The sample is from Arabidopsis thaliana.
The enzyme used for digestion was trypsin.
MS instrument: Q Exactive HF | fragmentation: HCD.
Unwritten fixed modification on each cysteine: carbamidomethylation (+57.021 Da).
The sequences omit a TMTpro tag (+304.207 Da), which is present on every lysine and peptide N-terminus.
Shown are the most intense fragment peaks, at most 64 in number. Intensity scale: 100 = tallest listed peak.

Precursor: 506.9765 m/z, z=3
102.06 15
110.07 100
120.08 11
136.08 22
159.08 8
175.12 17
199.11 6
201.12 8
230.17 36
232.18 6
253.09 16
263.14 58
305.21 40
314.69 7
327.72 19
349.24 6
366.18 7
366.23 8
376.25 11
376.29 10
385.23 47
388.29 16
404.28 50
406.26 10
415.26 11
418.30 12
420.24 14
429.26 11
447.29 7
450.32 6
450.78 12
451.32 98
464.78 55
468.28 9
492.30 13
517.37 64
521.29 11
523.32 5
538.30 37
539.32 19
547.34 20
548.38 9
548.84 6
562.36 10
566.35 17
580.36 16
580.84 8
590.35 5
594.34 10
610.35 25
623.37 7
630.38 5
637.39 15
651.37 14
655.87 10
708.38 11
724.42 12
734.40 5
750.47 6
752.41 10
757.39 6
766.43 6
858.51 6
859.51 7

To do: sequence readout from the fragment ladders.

Precursor m/z 506.9765, charge 3+, neutral mass 1517.908 Da.

y ladder, starting at 19.018 for water plus a proton, read from the C-terminus:
y1 451.32: +432.30 = K(+304.21)
y2 566.35: +115.03 = D
y3 637.39: +71.04 = A
y4 750.47: +113.08 = L/I
MH+ - last y ion: 768.44 = residues not identified by this step

Reading from the N-terminal end, the b series starts at a proton (1.007):
b1 404.28: +403.27 = V with the terminal +304.21
b2 517.37: +113.09 = L/I

b 517.37 plus y 750.47 differs from the neutral mass plus two protons by 252.08 = a gap (could be D + H, in either order)

So far the sequence reads VL{252.08}LADK, with masses in place of the unread parts. Read L as L or I.

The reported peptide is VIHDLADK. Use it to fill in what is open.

252.08 = HD (calculated 252.086)
Its calculated mass is 1517.906 Da, and the precursor gives 1517.908.

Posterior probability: 99%
Ions assigned:
- 110.07: H immonium
- 305.21: cleaved tag
- 327.72: b3^2
- 366.18: int(IHD)
- 376.29: a1
- 385.23: b4^2
- 404.28: b1
- 451.32: y1
- 517.37: b2
- 566.35: y2
- 637.39: y3
- 750.47: y4